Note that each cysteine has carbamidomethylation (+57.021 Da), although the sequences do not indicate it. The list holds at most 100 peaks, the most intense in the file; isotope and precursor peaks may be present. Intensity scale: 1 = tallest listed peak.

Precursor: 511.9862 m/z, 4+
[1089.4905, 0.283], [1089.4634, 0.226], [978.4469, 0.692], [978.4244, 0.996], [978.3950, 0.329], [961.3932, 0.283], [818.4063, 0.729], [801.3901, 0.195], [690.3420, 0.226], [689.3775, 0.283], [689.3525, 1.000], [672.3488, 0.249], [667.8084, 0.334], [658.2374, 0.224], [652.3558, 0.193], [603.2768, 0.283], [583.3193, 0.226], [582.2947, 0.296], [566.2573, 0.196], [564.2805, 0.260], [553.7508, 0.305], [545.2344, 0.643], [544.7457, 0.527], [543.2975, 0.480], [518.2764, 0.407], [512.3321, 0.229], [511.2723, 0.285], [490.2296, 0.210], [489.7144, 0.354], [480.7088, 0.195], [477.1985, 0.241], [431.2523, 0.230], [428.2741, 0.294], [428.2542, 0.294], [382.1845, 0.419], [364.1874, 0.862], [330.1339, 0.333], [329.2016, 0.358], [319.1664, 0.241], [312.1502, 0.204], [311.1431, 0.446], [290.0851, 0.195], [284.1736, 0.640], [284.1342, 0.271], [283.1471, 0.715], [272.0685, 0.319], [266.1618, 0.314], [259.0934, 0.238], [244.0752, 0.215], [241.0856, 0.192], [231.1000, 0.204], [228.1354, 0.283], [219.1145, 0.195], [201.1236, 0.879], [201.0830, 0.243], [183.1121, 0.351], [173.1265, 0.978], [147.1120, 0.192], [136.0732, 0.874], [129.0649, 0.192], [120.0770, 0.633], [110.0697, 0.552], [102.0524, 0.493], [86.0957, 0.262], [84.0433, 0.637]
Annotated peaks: 147.1120 = y1 +K, 284.1736 = y2 +H, 518.2764 = y4 +SF, 689.3525 = y6 +GN, 978.4244 = y8 +CE, 489.7144 = y8(2+), 553.7508 = y9(2+) +Q, 603.2768 = y10(2+) +V, 667.8084 = y11(2+) +E, 201.1236 = b2 +TV, 364.1874 = b3 +Y, 582.2947 = b5 +FA, 266.1618 = y2-H2O, 961.3932 = y8-NH3, 480.7088 = y8-H2O(2+), 1089.4634 = y9-NH3, 544.7457 = y9-H2O(2+), 545.2344 = y9-NH3(2+), 183.1121 = b2-H2O, 564.2805 = b5-H2O, 173.1265 = a2, 330.1339 = internal AEE, 477.1985 = internal FAEE, 110.0697 = H immonium, 136.0732 = Y immonium
Peptide matches:
- TVYFAEEVQCEGNSFHK: 0.99
Theoretical neutral mass: 2043.8996 Da | Error: +7.8 ppm | Share of listed intensity explained: 49% | Bonds covered: 11 of 16 | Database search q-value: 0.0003 | Source protein: Cysteine and glycine-rich protein 1 (CSRP1, P21291) | Protein positions: 16-32 | Species: Homo sapiens | Neutral mass: 2043.916 Da

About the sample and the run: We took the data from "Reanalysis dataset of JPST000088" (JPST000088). The sample was obtained from Homo sapiens. The peptides result from digestion with trypsin. The instrument used was TripleTOF 5600.